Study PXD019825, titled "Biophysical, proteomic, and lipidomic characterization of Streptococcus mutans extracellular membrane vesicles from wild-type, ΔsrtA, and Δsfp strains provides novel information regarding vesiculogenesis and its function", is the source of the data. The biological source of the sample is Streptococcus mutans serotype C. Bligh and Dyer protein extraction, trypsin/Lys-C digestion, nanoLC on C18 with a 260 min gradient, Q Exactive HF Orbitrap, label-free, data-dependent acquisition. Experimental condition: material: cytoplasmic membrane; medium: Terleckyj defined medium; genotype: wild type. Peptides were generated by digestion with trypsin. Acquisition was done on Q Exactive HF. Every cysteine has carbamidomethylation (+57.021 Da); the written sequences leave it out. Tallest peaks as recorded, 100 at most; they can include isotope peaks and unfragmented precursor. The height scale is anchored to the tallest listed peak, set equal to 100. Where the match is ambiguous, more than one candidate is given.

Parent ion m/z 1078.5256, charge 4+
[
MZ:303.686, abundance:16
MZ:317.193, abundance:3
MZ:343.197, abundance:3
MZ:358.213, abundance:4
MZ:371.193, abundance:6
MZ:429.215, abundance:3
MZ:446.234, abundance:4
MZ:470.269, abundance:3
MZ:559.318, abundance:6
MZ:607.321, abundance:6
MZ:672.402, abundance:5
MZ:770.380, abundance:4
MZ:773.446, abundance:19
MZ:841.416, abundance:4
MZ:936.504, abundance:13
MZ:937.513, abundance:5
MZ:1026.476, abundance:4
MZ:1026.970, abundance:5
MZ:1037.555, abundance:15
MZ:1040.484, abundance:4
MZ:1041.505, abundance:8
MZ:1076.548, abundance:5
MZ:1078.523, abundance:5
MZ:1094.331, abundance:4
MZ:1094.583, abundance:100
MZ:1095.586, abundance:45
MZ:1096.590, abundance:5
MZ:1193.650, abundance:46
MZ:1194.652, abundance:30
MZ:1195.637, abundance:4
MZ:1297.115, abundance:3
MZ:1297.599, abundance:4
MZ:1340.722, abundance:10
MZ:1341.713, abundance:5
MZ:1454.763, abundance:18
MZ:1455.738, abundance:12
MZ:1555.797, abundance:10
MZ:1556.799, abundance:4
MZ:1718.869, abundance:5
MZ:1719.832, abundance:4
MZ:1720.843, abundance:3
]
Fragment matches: [(317.193, "y3+"), (446.234, "y4+"), (559.318, "y5+"), (672.402, "y6+"), (773.446, "y7+"), (936.504, "y8+"), (1037.555, "y9+"), (1094.583, "y10+"), (1193.650, "y11+"), (1340.722, "y12+"), (1454.763, "y13+"), (1555.797, "y14+"), (1718.869, "y15+"), (371.193, "b4+"), (607.321, "b6+"), (770.380, "b7+"), (841.416, "b8+"), (1041.505, "b10+"), (1026.476, "b19++"), (1297.115, "b24++"), (429.215, "y4-NH3+"), (343.197, "a4+"), (1078.523, "precursor++++"), (358.213, "int(PFI)"), (937.513, "y8+ isotope"), (1026.970, "b19++ isotope"), (1095.586, "y10+ isotope"), (1096.590, "y10+ 2nd isotope"), (1194.652, "y11+ isotope"), (1556.799, "y14+ isotope")]
Call: ADAIVHYAAESHNDNSLKDPSPFIYTNFVGTYTLLEAAR 99%
Mods: none | Calculated monoisotopic mass: 4310.0920 Da | Matched intensity: 86% | From protein: dTDP-glucose 4,6-dehydratase (rfbB, A0AAX1K2Z4) | Residues: 76-114 | Protein's organism: Streptococcus mutans | Order not shown by the fragments: A1-I4, V5-H6, A9-E10, S11-D19, P20-I24, A37-R39